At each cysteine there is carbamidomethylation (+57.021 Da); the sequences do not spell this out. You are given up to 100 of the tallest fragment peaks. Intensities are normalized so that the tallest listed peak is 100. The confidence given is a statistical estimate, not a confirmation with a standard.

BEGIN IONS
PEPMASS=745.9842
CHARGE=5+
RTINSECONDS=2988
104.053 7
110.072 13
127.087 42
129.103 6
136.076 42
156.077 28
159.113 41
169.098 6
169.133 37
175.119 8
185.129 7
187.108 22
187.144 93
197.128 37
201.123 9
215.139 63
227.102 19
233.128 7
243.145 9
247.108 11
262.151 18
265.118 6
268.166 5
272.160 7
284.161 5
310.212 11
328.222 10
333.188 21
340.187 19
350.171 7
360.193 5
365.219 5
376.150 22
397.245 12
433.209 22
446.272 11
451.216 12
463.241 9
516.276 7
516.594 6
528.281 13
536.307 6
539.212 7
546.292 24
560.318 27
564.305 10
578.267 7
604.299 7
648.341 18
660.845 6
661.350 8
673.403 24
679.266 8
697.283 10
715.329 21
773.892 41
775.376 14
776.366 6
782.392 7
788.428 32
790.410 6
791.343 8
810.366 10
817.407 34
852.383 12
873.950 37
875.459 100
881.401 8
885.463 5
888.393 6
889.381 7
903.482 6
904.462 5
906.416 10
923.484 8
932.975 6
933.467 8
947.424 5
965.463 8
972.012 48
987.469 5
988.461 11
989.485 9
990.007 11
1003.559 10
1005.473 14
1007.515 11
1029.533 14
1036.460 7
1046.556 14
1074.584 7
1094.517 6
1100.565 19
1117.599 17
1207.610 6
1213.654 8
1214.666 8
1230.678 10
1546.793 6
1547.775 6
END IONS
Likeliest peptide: SVYTLPELPYDYSALAPVISPEIIELHHDK(+42.01)HH (0.99)
Monoisotopic mass: 3724.8777 Da
Intensity explained: 40%
Backbone bonds with an ion: 21 of 31
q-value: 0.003
Taxon: Streptomyces coelicolor
Measured neutral mass: 3724.885 Da
Specificity: one end was not made by the enzyme
Residues the ladder does not order: S1-V2, E7-L8, P9-L15, P21-E22, K30-H31
Peaks accounted for:
m/z 156.08: y1
m/z 463.24: y3
m/z 578.27: y4
m/z 715.33: y5
m/z 852.38: y6
m/z 965.46: y7
m/z 1094.52: y8
m/z 1207.61: y9
m/z 604.30: y9++
m/z 660.85: y10++
m/z 1546.79: y12
m/z 773.89: y12++
m/z 817.41: y13++
m/z 873.95: y14++
m/z 923.48: y15++
m/z 972.01: y16++
m/z 648.34: y16+++
m/z 1007.52: y17++
m/z 187.11: b2
m/z 350.17: b3
m/z 451.22: b4
m/z 564.31: b5
m/z 661.35: b6
m/z 903.48: b8
m/z 169.10: b2-H2O
m/z 433.21: b4-H2O
m/z 546.29: b5-H2O
m/z 885.46: b8-H2O
m/z 159.11: a2
m/z 536.31: a5
m/z 268.17: internal-APV
m/z 272.16: internal-SAL
m/z 310.21: internal-PVI
m/z 340.19: internal-LPE
m/z 376.15: internal-PYD
m/z 397.25: internal-PVIS
m/z 539.21: internal-PYDY
m/z 697.28: internal-PYDYSA
m/z 110.07: imm. H
m/z 136.08: imm. Y

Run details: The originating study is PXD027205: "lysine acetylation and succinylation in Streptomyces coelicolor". Taxon: Streptomyces coelicolor. Conditions of this sample: strain: M145; material: mycelium cells; medium: TSB with 50 mM glucose; time: log phase, 2 days. The digestion used trypsin. Tandem mass spectra were obtained on Q Exactive HF-X by means of HCD fragmentation.